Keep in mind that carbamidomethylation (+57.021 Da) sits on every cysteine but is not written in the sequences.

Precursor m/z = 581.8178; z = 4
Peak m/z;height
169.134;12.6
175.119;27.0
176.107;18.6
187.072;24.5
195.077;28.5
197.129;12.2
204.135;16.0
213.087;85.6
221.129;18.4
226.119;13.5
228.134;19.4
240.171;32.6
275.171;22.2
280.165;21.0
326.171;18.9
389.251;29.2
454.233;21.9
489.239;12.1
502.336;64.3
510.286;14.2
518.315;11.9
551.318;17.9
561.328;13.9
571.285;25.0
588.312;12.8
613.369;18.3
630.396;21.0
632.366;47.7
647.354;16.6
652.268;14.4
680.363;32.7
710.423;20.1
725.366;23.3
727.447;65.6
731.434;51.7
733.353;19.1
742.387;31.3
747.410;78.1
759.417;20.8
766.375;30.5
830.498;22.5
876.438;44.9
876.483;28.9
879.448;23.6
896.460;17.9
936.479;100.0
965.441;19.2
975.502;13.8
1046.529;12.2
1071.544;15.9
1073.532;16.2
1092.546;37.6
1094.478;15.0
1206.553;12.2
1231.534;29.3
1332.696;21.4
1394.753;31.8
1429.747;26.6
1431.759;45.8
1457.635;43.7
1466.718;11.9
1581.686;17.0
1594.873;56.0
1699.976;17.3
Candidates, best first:
1) QLEKDDIKHIEVPVEYIAGK (prob. 0.90)
PTMs: none; Elemental formula: C105H170N26O33; Theoretical neutral mass: 2323.2424 Da; Explained intensity: 9%
Labelled peaks: b12-NH3 1431.759; y6 680.363; y8 876.483; y3 275.171; y5 551.318; y2 204.135

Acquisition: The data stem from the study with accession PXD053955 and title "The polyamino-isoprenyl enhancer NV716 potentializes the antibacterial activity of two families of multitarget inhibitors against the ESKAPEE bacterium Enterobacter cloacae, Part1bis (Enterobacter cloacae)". This one is from Enterobacter cloacae. Recorded for this sample: strain: ATCC 23355; material: cell lysate; extract: streptavidin enrichment of click-labelled proteins. Digested with trypsin. The instrument was Q Exactive Plus. Fragment peaks have been charge-reduced to 1+ wherever their charge could be determined.